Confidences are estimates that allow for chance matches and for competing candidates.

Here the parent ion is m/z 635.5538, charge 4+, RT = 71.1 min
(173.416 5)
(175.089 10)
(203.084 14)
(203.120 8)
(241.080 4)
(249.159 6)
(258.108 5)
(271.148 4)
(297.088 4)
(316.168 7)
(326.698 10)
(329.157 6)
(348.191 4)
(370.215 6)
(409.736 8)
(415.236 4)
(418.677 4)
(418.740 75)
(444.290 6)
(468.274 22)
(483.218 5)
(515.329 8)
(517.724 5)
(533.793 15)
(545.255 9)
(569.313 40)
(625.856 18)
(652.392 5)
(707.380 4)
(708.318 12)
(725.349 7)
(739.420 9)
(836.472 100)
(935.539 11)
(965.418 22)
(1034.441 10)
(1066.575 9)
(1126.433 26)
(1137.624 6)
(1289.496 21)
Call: KSVDDYQEC[+58.0055]YLAMVPSHAVVAR
Posterior probability: 0.99
Lower-ranked matches: none
Modifications: carboxymethylation on C9
Chemical formula: C110H171N29O36S2
Calculated mass: 2538.1883 Da
Backbone bonds with an ion: 13 of 21
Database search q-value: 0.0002
Source protein: Serotransferrin (TF, Q29443)
Protein positions: 256-277
Taxon: Bos taurus
Observed mass: 2538.186 Da
Order not fixed by the main ion series: K1-D5, Q7-E8, V19-R22
What each peak is: 836.472 -> y8 | 418.740 -> y8^2 | 569.313 -> y11^2 | 1126.433 -> b9 | 468.274 -> y9^2 | 965.418 -> b8 | 1289.496 -> b10 | 625.856 -> y12^2 | 533.793 -> y10^2 | 203.084 -> internal AM | 708.318 -> b6 | 935.539 -> y9 | 326.698 -> y6^2 | 175.089 -> internal AM-28 | 1066.575 -> y10 | 545.255 -> b5 | 739.420 -> y7 | 515.329 -> y5 | 409.736 -> y8-18^2 | 316.168 -> internal LAM | 1137.624 -> y11 | 370.215 -> y7^2 | 444.290 -> y4 | 652.392 -> y6 | 258.108 -> internal QE | 483.218 -> b8^2 | 707.380 -> y13^2 | 348.191 -> internal YLA | 415.236 -> internal LAMV

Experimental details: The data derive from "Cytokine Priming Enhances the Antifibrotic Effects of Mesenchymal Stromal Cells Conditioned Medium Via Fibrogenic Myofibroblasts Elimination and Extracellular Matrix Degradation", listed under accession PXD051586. Sample species: Homo sapiens. Sample details: strain: adipose-derived mesenchymal stromal cells; material: conditioned medium; treatment: none (resting); extract: proteins retained on 3 kDa filter. The proteins underwent trypsin digestion. MS used: Orbitrap Fusion.